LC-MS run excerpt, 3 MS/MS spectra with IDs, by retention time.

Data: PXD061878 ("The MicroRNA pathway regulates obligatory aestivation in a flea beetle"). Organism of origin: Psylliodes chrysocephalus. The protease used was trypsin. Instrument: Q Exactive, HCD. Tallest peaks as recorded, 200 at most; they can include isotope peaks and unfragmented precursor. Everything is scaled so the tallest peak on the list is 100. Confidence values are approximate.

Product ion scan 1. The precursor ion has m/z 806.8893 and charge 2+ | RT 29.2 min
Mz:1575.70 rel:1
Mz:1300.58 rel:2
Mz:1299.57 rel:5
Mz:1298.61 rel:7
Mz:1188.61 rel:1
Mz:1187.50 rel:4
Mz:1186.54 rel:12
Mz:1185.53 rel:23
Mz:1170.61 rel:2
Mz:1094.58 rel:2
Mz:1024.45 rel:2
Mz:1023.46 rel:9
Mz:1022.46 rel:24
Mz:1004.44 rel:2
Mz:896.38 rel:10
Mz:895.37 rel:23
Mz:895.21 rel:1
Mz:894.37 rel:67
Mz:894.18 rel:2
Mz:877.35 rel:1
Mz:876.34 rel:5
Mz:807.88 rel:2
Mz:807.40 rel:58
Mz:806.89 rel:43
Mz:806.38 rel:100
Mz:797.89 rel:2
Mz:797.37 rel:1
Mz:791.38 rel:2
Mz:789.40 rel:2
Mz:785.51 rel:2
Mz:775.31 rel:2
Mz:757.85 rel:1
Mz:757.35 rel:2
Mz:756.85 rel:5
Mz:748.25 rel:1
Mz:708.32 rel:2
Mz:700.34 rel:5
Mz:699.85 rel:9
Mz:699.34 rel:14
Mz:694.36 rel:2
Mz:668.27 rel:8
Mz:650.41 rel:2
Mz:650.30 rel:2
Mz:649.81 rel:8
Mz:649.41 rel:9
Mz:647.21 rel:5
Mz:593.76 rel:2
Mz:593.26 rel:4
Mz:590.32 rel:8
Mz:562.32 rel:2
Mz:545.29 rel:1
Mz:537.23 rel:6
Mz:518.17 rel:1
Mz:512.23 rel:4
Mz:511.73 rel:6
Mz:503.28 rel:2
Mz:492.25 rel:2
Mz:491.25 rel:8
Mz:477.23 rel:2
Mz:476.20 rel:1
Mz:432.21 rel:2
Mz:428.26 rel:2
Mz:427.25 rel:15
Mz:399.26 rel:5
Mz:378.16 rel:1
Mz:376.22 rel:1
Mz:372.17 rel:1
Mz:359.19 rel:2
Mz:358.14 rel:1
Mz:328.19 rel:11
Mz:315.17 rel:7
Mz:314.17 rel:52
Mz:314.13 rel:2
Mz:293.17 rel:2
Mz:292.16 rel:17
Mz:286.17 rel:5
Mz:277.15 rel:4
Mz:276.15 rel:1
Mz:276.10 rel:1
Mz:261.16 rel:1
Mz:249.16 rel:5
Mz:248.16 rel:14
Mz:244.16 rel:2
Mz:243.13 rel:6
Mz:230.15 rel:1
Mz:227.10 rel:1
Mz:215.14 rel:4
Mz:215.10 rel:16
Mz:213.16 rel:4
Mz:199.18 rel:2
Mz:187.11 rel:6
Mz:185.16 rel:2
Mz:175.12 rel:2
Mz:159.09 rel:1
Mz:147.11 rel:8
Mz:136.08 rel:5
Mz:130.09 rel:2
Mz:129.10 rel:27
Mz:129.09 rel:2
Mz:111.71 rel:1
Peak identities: 147.11 y1 | 248.16 y2 | 537.23 y4 | 668.27 y5 | 894.37 y7 | 1022.46 y8 | 511.73 y8^2+ | 1185.53 y9 | 593.26 y9^2+ | 1298.61 y10 | 649.81 y10^2+ | 699.34 y11^2+ | 756.85 y12^2+ | 215.10 b2 | 314.17 b3 | 427.25 b4 | 590.32 b5 | 129.10 y1-H2O | 130.09 y1-NH3 | 230.15 y2-H2O | 359.19 y3-H2O | 1004.44 y8-H2O | 187.11 a2 | 286.17 a3 | 399.26 a4 | 562.32 a5 | 797.37 precursor-H2O^2+ | 797.89 precursor-NH3^2+ | 806.38 precursor^2+ | 185.16 int(VL-CO) | 213.16 int(VL) | 227.10 int(PE) | 249.16 int(LY-CO) | 277.15 int(LY) | 292.16 int(YK) | 328.19 int(DVL) | 376.22 int(VLY) | 491.25 int(DVLY) | 136.08 imm Y | 293.17 int(YK) isotope | 315.17 b3 isotope | 428.26 b4 isotope | 492.25 int(DVLY) isotope | 512.23 y8^2+ isotope | 593.76 y9^2+ isotope | 699.85 y11^2+ isotope | 700.34 y11^2+ 2nd isotope | 757.35 y12^2+ isotope | 757.85 y12^2+ 2nd isotope | 806.89 precursor^2+ isotope | 807.40 precursor^2+ 2nd isotope | 895.37 y7 isotope | 896.38 y7 2nd isotope | 1023.46 y8 isotope | 1186.54 y9 isotope
Call: VDVLYKPEMC[Carbamidomethyl]ETK isolated at M+1
Posterior probability: 0.99
Next best: none in contention
Calculated monoisotopic mass: 1610.7684 Da | Share of listed intensity explained: 87% | Bond coverage: 10 of 12 | From protein: peptidylprolyl isomerase (PSYICH_LOCUS13181, A0A9P0D1L7) | Taxon: Psylliodes chrysocephalus

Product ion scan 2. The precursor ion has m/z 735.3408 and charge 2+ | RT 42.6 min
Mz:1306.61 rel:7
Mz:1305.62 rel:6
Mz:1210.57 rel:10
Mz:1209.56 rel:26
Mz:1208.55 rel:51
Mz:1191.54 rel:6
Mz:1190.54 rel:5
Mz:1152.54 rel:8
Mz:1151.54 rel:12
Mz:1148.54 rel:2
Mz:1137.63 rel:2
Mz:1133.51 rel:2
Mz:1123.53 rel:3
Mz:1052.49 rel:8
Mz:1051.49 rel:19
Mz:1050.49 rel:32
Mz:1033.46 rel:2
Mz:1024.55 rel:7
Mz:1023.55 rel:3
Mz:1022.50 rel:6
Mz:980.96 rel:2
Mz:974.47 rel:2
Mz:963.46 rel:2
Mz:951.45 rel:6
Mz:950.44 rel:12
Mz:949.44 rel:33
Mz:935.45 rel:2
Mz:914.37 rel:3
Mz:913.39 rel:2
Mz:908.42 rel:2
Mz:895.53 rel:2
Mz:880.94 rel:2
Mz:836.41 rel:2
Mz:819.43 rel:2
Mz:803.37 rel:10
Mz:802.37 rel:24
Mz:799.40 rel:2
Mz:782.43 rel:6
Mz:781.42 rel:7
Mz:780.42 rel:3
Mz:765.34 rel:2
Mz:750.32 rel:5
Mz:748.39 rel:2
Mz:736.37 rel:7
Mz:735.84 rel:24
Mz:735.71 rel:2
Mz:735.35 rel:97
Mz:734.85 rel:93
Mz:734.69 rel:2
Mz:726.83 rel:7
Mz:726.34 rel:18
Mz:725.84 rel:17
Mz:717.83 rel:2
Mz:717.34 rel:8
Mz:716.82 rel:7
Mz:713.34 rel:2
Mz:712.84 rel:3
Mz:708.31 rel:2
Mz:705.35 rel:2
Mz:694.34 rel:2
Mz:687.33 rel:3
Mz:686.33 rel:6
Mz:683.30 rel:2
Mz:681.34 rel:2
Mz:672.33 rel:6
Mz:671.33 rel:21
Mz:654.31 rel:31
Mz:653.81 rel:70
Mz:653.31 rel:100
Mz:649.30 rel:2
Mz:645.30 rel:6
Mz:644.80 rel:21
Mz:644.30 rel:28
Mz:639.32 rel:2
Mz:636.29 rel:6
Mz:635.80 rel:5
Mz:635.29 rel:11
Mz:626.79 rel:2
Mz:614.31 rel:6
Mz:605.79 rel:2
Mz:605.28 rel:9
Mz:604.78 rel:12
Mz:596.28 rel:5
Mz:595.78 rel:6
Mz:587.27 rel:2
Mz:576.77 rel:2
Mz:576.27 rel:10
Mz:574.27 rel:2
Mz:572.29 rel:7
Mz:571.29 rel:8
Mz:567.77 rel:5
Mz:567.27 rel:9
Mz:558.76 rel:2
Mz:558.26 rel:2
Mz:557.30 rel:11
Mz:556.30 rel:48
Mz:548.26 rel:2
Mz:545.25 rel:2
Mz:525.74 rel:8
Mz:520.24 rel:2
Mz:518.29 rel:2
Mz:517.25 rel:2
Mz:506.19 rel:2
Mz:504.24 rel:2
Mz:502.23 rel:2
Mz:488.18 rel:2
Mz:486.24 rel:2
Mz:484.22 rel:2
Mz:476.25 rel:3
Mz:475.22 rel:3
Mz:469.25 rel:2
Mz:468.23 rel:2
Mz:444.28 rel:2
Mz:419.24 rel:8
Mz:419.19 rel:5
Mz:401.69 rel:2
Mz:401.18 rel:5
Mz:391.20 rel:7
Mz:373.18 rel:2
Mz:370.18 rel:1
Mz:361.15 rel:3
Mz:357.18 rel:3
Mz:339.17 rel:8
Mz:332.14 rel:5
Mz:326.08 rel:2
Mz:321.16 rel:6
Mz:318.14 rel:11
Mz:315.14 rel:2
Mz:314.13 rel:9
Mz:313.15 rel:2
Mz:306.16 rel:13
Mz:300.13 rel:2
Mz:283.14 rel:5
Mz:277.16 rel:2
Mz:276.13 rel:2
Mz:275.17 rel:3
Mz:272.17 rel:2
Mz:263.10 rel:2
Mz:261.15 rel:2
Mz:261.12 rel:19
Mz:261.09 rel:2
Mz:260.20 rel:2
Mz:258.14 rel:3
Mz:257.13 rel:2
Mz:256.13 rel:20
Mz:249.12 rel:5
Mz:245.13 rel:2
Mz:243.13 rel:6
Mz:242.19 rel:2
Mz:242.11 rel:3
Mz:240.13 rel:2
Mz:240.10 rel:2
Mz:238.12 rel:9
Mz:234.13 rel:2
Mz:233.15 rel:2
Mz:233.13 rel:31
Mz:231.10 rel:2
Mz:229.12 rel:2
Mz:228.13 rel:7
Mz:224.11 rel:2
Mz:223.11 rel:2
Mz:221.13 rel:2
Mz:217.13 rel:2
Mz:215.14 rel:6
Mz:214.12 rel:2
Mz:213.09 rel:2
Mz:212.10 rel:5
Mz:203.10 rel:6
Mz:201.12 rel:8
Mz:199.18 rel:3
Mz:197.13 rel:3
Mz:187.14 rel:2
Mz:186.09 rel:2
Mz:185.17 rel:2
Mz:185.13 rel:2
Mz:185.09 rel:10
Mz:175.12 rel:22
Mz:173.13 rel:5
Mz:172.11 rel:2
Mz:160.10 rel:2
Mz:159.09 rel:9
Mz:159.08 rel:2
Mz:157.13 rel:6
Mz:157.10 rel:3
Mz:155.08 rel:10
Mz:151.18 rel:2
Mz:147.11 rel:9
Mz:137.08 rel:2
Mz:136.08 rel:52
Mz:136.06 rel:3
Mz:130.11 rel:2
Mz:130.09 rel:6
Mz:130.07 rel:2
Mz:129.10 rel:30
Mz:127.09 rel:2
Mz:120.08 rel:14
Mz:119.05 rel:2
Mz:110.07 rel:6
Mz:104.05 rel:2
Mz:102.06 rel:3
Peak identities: 175.12 y1 | 306.16 y2 | 419.24 y3 | 556.30 y4 | 671.33 y5 | 802.37 y6 | 949.44 y7 | 475.22 y7^2+ | 1050.49 y8 | 525.74 y8^2+ | 1151.54 y9 | 576.27 y9^2+ | 1208.55 y10 | 604.78 y10^2+ | 1305.62 y11 | 653.31 y11^2+ | 261.12 b2 | 318.14 b3 | 419.19 b4 | 520.24 b5 | 1033.46 y8-NH3 | 567.27 y9-H2O^2+ | 1190.54 y10-H2O | 1191.54 y10-NH3 | 595.78 y10-H2O^2+ | 644.30 y11-H2O^2+ | 300.13 b3-H2O | 401.18 b4-H2O | 502.23 b5-H2O | 649.30 b6-H2O | 233.13 a2 | 391.20 a4 | 725.84 precursor-H2O^2+ | 734.85 precursor^2+ | 127.09 int(PG-CO) | 155.08 int(PG) | 159.08 int(GT) | 185.09 int(TT-H2O) | 203.10 int(TT) | 221.13 int(TF-CO) | 238.12 int(PGT-H2O) | 245.13 int(IM) | 249.12 int(TF) | 256.13 int(PGT) | 357.18 int(PGTT) | 504.24 int(PGTTF) | 104.05 imm M | 110.07 imm H | 120.08 imm F | 136.08 imm Y | 137.08 imm Y isotope | 234.13 a2 isotope | 257.13 int(PGT) isotope | 557.30 y4 isotope | 567.77 y9-H2O^2+ isotope | 576.77 y9^2+ isotope | 596.28 y10-H2O^2+ isotope | 605.28 y10^2+ isotope | 605.79 y10^2+ 2nd isotope | 644.80 y11-H2O^2+ isotope | 645.30 y11-H2O^2+ 2nd isotope | 653.81 y11^2+ isotope | 654.31 y11^2+ 2nd isotope | 672.33 y5 isotope | 726.34 precursor-H2O^2+ isotope | 735.35 precursor^2+ isotope | 803.37 y6 isotope | 950.44 y7 isotope | 951.45 y7 2nd isotope | 1051.49 y8 isotope | 1052.49 y8 2nd isotope | 1152.54 y9 isotope | 1209.56 y10 isotope | 1210.57 y10 2nd isotope
Call: YPGTTFMDHIMR isolated at M+1
Posterior probability: 0.99
Next best: none in contention
Calculated monoisotopic mass: 1467.6639 Da | Share of listed intensity explained: 72% | Bond coverage: 11 of 11 | From protein: ATP-citrate synthase (PSYICH_LOCUS3022, A0A9P0CK62) | Taxon: Psylliodes chrysocephalus

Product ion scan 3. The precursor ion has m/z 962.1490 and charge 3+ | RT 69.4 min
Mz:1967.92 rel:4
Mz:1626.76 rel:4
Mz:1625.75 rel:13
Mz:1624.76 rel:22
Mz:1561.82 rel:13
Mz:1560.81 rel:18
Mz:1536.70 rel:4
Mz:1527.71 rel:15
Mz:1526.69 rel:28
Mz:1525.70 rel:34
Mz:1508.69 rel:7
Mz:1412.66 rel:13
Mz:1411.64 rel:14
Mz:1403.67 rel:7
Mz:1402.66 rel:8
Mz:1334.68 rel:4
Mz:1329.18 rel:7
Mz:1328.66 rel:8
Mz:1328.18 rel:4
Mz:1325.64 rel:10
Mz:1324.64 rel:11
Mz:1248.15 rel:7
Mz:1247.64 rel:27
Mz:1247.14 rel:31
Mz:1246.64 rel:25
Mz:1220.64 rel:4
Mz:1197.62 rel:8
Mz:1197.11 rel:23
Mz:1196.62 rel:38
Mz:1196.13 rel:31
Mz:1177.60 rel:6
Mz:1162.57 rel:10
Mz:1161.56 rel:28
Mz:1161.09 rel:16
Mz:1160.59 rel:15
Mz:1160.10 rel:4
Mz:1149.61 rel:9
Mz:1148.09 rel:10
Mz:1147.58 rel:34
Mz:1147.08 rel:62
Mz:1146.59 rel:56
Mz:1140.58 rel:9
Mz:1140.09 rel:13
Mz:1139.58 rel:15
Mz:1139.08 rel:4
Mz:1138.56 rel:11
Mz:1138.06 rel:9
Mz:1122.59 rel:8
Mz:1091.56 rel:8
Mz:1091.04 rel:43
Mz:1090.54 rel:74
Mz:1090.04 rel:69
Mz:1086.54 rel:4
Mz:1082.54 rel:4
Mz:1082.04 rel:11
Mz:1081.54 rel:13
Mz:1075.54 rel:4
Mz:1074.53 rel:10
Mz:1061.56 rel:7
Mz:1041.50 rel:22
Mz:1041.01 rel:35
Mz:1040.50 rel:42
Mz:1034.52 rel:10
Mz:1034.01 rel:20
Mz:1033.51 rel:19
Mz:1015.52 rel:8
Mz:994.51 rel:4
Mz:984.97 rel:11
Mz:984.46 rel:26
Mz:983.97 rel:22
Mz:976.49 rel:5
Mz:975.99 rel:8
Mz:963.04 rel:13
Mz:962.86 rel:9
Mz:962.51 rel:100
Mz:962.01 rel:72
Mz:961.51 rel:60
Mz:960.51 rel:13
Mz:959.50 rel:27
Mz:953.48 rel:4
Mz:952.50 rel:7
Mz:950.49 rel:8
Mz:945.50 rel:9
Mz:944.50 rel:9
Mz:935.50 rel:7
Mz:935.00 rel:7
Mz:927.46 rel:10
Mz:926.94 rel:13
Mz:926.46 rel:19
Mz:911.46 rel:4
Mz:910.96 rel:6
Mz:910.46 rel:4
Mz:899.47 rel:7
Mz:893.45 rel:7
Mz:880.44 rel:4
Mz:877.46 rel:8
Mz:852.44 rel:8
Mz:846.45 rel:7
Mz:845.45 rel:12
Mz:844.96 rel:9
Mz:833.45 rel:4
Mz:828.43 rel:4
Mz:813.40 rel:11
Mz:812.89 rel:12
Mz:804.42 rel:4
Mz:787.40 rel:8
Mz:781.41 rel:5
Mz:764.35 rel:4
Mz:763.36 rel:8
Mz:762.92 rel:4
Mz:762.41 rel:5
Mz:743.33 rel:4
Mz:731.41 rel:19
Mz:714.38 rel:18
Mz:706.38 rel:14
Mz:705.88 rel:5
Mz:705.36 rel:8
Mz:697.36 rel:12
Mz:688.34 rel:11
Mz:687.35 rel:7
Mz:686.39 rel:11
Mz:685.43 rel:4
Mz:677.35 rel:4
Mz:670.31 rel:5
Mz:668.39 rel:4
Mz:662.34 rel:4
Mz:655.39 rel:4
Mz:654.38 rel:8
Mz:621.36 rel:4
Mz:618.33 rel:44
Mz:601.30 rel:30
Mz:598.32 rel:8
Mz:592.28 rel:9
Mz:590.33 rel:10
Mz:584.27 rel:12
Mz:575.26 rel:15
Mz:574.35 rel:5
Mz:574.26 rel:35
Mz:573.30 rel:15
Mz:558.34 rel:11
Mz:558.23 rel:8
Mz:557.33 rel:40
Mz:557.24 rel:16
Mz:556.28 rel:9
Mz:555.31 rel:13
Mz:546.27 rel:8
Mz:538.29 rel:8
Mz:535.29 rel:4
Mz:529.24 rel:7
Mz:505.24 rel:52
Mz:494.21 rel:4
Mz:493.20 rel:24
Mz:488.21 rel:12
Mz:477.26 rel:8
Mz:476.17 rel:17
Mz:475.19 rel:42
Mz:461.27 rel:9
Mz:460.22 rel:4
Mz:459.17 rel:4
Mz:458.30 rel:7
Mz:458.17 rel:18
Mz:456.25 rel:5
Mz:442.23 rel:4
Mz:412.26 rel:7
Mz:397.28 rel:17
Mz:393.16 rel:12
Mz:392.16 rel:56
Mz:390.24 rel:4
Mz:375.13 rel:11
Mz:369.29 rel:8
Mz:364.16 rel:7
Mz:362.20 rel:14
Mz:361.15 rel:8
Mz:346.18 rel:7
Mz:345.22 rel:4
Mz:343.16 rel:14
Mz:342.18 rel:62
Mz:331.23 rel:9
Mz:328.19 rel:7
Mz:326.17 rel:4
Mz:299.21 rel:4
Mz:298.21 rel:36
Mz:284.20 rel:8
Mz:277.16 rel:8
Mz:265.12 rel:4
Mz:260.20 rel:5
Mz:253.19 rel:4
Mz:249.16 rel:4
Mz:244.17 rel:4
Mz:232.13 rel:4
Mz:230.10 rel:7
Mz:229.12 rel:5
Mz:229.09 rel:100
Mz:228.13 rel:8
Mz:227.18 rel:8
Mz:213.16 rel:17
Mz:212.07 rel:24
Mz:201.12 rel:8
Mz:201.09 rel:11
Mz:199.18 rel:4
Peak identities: 260.20 y2 | 331.23 y3 | 557.33 y5 | 685.43 y6 | 845.45 y7 | 959.50 y9 | 1074.53 y10 | 1161.56 y11 | 1324.64 y12 | 1411.64 y13 | 1525.70 y14 | 763.36 y14^2+ | 1624.76 y15 | 812.89 y15^2+ | 926.46 y17^2+ | 983.97 y18^2+ | 1040.50 y19^2+ | 1090.04 y20^2+ | 1196.13 y22^2+ | 1246.64 y23^2+ | 1328.18 y24^2+ | 229.09 b2 | 392.16 b3 | 493.20 b4 | 592.28 b5 | 705.36 b6 | 804.42 b7 | 1146.59 b10 | 668.39 y6-NH3 | 828.43 y7-NH3 | 1508.69 y14-NH3 | 1081.54 y20-NH3^2+ | 1138.06 y21-NH3^2+ | 212.07 b2-NH3 | 375.13 b3-NH3 | 475.19 b4-H2O | 476.17 b4-NH3 | 574.26 b5-H2O | 575.26 b5-NH3 | 687.35 b6-H2O | 688.34 b6-NH3 | 787.40 b7-NH3 | 1015.52 b9-NH3 | 364.16 a3 | 201.09 int(EA) | 201.12 int(TV) | 213.16 int(VI) | 228.13 int(NL) | 229.12 int(LD) | 265.12 int(YT) | 328.19 int(VLD) | 343.16 int(LDN) | 442.23 int(VLDN) | 456.25 int(LDNL) | 230.10 b2 isotope | 393.16 b3 isotope | 494.21 b4 isotope | 558.34 y5 isotope | 813.40 y15^2+ isotope | 846.45 y7 isotope | 960.51 y9 isotope | 984.46 y18^2+ isotope | 1041.01 y19^2+ isotope | 1041.50 y19^2+ 2nd isotope | 1075.54 y10 isotope | 1090.54 y20^2+ isotope | 1091.04 y20^2+ 2nd isotope | 1138.56 y21-NH3^2+ isotope | 1162.57 y11 isotope | 1196.62 y22^2+ isotope | 1247.14 y23^2+ isotope | 1247.64 y23^2+ 2nd isotope | 1248.15 y23^2+ 3rd isotope | 1325.64 y12 isotope | 1412.66 y13 isotope | 1526.69 y14 isotope | 1625.75 y15 isotope | 1626.76 y15 2nd isotope
Call: NNYTVIVLDNLVNSYSDGGC[Carbamidomethyl]KPEALK isolated at M+1
Posterior probability: 0.99
Next best: none in contention
Calculated monoisotopic mass: 2882.4120 Da | Share of listed intensity explained: 50% | Bond coverage: 21 of 25 | From protein: UDP-glucose 4-epimerase (PSYICH_LOCUS11013, A0A9P0D273) | Taxon: Psylliodes chrysocephalus